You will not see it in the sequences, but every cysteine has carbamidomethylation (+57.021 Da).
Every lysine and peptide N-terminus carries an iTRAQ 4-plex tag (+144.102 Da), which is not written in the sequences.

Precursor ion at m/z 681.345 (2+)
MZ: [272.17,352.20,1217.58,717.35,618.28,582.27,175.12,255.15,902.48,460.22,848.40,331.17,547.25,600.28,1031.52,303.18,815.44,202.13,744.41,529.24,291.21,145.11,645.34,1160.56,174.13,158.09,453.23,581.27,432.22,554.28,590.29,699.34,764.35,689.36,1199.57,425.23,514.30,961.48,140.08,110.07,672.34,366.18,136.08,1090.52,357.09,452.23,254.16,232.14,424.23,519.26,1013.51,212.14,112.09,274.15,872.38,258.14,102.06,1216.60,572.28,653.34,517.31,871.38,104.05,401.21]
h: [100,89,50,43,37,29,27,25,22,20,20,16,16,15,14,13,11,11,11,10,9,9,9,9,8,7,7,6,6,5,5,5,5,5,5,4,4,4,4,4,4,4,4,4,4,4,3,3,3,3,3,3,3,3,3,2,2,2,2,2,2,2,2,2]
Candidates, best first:
- GEESAVMLEPR [99%]
Mods: only the fixed ones
Formula: C54[13C]3H96N15[15N]O20S
Bonds covered: 10 of 10
Precursor neutral mass: 1360.675 Da
Residues whose order the peaks leave open: none
Fragment matches: 272.17 [y2], 717.35 [b6], 618.28 [b5], 175.12 [y1], 255.15 [y2-NH3], 902.48 [y8], 460.22 [b3], 848.40 [b7], 331.17 [b2], 547.25 [b4], 600.28 [b5-H2O], 1031.52 [y9], 303.18 [a2], 815.44 [y7], 202.13 [b1], 744.41 [y6], 529.24 [b4-H2O], 145.11 [whole tag], 645.34 [y5], 1160.56 [y10], 174.13 [a1], 158.09 [y1-NH3], 432.22 [a3], 590.29 [a5], 699.34 [b6-H2O], 689.36 [a6], 514.30 [y4], 961.48 [b8], 672.34 [prec-H2O(2+)], 1090.52 [b9], 254.16 [y2-H2O], 519.26 [a4], 1013.51 [y9-H2O], 112.09 [immonium R-NH3], 258.14 [int(SAV)], 102.06 [immonium E], 104.05 [immonium M], 401.21 [y3]

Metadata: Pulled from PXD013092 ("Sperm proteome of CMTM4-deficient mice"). Biological source: Mus musculus. Recorded for this sample: material: sperm; itraq mix: Cmtm4 knockout and wild type. Digestion was done with trypsin. Acquisition instrument: Q Exactive.